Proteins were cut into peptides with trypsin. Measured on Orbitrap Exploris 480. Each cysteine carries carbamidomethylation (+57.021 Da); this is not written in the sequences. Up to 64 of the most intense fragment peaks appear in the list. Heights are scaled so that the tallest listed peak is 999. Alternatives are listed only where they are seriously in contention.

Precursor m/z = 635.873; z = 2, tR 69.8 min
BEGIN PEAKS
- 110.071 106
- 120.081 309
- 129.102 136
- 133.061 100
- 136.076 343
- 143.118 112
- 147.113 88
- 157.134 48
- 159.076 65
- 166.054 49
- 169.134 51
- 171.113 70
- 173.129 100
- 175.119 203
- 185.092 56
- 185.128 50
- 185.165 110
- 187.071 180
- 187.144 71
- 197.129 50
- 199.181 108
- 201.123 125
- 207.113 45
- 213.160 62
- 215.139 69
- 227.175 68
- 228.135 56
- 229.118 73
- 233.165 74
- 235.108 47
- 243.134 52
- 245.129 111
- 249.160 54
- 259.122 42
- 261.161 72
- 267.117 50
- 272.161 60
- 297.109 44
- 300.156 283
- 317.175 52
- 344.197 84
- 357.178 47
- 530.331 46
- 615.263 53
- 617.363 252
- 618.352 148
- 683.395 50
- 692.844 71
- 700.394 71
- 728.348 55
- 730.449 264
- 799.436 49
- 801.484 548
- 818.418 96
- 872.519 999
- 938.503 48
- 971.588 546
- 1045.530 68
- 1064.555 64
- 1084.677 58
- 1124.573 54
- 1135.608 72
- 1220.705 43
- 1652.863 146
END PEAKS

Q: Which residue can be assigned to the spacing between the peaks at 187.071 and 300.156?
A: Observed 113.085, residue mass 113.084, matched to leucine or isoleucine (L/I).

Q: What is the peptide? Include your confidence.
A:
* GEIVAAISILER (almost certain)

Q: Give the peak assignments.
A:
y1: 175.119
y4: 530.331
y5: 617.363
y6: 730.449
y7: 801.484
y8: 872.519
y9: 971.588
y10: 1084.677
b2: 187.071
b3: 300.156
a2: 159.076
a3: 272.161
int(VA-CO): 143.118
int(AI-CO): 157.134
int(VA): 171.113
int(IS-CO): 173.129
int(AI): 185.128
int(IV-CO): 185.165
int(IL-CO): 199.181
int(IS): 201.123
int(IV): 213.160
int(EI-CO): 215.139
int(IL): 227.175
int(EI): 243.134

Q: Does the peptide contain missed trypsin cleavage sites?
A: Count: 0.

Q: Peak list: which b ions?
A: b2 and b3.

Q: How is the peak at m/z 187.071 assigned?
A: m/z 187.071 is b2: the first 2 residues (GE), charge 1+.

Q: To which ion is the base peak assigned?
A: The identity of the m/z 872.519 peak is y8: the last 8 residues (AAISILER), charge 1+.